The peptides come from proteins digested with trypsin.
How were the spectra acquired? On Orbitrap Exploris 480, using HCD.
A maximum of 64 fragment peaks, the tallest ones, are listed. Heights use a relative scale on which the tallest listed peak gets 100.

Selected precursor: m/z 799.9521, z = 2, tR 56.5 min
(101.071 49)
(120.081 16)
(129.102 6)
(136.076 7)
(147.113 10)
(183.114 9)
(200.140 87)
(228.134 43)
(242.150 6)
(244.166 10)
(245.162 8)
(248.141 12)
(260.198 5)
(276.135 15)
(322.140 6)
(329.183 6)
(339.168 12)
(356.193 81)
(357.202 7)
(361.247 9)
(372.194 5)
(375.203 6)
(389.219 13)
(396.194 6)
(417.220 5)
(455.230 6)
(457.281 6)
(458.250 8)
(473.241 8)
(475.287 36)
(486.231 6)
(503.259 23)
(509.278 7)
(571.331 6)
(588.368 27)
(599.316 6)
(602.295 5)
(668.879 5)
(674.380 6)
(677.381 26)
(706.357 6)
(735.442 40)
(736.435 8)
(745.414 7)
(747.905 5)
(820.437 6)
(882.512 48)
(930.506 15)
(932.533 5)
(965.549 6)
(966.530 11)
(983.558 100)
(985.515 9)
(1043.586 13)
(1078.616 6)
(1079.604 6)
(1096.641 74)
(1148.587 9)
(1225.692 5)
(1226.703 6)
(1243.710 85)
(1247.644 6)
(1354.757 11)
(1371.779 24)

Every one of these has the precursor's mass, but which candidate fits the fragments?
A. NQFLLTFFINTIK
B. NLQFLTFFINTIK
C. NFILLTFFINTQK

Answer: B
Matches among the b and y ions: 10 for A, 14 for B and 2 for C.

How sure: 99%
Interpreted peaks: {"983.56": "y8", "200.14": "a2", "1243.71": "y10", "356.19": "b3", "1096.64": "y9", "101.07": "imm. Q", "882.51": "y7", "228.13": "b2", "735.44": "y6", "475.29": "y4", "588.37": "y5", "677.38": "y11-H2O^2", "1371.78": "y11", "503.26": "b4", "120.08": "imm. F", "276.14": "int QF", "389.22": "int LQF", "248.14": "int QF-CO", "339.17": "b3-NH3", "1354.76": "y11-NH3", "966.53": "y8-NH3", "147.11": "y1", "361.25": "y3", "509.28": "int FLTF", "1079.60": "y9-NH3", "599.32": "b5-NH3", "486.23": "b4-NH3", "1226.70": "y10-H2O 13C", "129.10": "y1-H2O", "375.20": "int FIN", "396.19": "int TFF", "965.55": "y8-H2O", "242.15": "int LQ", "457.28": "y4-H2O", "329.18": "int INT", "260.20": "y2", "1225.69": "y10-H2O"}